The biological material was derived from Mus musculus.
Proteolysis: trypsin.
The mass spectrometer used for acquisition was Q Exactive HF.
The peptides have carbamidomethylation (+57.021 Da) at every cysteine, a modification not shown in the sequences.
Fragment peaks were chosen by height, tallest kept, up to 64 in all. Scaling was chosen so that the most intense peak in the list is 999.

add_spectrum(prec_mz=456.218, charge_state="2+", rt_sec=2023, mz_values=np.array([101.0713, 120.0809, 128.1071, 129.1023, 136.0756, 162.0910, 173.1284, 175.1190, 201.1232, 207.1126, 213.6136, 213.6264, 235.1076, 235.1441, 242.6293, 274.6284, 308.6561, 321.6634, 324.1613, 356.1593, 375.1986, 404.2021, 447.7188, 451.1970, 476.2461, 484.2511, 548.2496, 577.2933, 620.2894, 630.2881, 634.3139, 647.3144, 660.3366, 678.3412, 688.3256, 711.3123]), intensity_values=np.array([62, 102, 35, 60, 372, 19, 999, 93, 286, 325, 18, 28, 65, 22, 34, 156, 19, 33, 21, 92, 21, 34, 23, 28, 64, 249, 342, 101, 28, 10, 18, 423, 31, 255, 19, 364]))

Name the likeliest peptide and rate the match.
TVYPM(+15.99)ER, very high

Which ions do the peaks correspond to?
136.0756 -> Imm-Y, 173.1284 -> a2, 175.1190 -> y1, 201.1232 -> b2, 242.6293 -> y4-CH4SO^2, 274.6284 -> y4^2, 324.1613 -> y5-CH4SO^2, 356.1593 -> y5^2, 451.1970 -> y3, 484.2511 -> y4-CH4SO, 548.2496 -> y4, 647.3144 -> y5-CH4SO, 711.3123 -> y5

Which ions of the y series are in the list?
y1, y3, y4 and y5.

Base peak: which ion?
The ion a2 accounts for m/z 173.1284: the first 2 residues (TV), charge 1+, minus CO.

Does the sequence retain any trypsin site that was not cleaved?
No site was missed.

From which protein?
LIM domain and actin-binding protein 1 (Lima1, Q9ERG0), residues 394 to 400 (shared; other genes: 1).